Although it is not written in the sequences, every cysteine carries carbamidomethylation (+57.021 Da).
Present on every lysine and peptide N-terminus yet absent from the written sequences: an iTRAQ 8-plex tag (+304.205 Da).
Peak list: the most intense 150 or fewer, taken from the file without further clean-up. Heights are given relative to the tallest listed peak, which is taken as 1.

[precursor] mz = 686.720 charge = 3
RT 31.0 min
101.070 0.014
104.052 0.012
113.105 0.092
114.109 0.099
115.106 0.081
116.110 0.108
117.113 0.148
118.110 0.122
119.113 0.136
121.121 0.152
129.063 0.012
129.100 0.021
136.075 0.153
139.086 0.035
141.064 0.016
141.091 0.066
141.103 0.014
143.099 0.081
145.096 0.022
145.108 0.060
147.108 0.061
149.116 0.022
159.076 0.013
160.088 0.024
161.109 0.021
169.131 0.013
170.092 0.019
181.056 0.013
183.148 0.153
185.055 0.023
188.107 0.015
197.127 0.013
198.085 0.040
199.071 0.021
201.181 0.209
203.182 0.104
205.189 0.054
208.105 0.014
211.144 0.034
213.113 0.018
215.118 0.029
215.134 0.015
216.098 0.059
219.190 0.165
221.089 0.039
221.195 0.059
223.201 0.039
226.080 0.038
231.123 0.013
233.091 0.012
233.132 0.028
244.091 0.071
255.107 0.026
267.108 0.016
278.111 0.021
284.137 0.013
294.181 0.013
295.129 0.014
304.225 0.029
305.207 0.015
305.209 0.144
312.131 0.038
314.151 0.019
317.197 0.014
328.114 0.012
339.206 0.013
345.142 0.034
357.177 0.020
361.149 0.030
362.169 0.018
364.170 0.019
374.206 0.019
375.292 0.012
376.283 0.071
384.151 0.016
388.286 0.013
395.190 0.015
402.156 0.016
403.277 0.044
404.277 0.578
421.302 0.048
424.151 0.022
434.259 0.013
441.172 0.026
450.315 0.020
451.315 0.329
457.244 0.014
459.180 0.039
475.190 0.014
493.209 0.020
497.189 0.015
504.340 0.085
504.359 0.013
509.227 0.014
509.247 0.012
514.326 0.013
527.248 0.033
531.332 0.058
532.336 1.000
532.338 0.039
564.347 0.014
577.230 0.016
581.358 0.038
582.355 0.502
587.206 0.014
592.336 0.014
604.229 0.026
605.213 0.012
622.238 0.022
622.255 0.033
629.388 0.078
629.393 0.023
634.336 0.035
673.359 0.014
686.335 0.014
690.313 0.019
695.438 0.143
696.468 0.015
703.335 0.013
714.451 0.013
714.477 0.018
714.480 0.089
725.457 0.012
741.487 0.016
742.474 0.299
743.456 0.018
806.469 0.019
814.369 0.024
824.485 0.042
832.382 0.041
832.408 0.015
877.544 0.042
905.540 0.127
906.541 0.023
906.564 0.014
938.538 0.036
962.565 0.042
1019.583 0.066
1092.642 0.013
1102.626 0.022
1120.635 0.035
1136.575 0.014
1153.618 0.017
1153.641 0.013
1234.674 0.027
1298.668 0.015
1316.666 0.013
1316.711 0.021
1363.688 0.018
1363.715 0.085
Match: VQPIYGGTNEIMK
P(correct): 0.99
Next best: none in contention
Chemical formula: C78[13C]14H152N22[15N]2O26S; Monoisotopic mass: 2057.1441 Da; Explained intensity: 65%; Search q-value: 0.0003; Source protein: Long-chain specific acyl-CoA dehydrogenase, mitochondrial (Acadl, P51174); Position in protein: 407-419; Measured neutral mass: 2057.138 Da
Fragment assignments: Imm-Q at 101.070, Imm-M at 104.052, reporter ion at 113.105, reporter ion at 114.109, reporter ion at 115.106, reporter ion at 116.110, reporter ion at 117.113, reporter ion at 118.110, reporter ion at 119.113, reporter ion at 121.121, Imm-Y at 136.075, int(GT-H2O) at 141.064, int(GT) at 159.076, int(PI-CO) at 183.148, int(TN-H2O) at 198.085, int(PI) at 211.144, int(TN) at 216.098, int(NE-H2O) at 226.080, int(NE) at 244.091, int(YGG) at 278.111, int(TNE) at 345.142, int(NEI) at 357.177, int(PIY) at 374.206, a1 at 376.283, b1 at 404.277, y1 at 451.315, a2 at 504.340, b2-H2O at 514.326, b2 at 532.336, y2-H2O at 564.347, y2 at 582.355, b3 at 629.393, y3 at 695.438, a4 at 714.480, b4-NH3 at 725.457, b4 at 742.474, y4-H2O at 806.469, y4 at 824.485, a5 at 877.544, b5 at 905.540, b5 13C at 906.541, y5 at 938.538, b6 at 962.565, b7 at 1019.583, a8 at 1092.642, b8-H2O at 1102.626, b8 at 1120.635, y8-NH3 at 1136.575, y8 at 1153.618, b9 at 1234.674, y9-H2O at 1298.668, y9 at 1316.666, b10 at 1363.715

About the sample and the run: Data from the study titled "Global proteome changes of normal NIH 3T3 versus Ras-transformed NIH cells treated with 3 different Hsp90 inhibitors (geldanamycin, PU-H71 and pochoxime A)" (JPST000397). Taxonomy: Mus musculus. The sample was digested using trypsin. The instrument was TripleTOF 5600.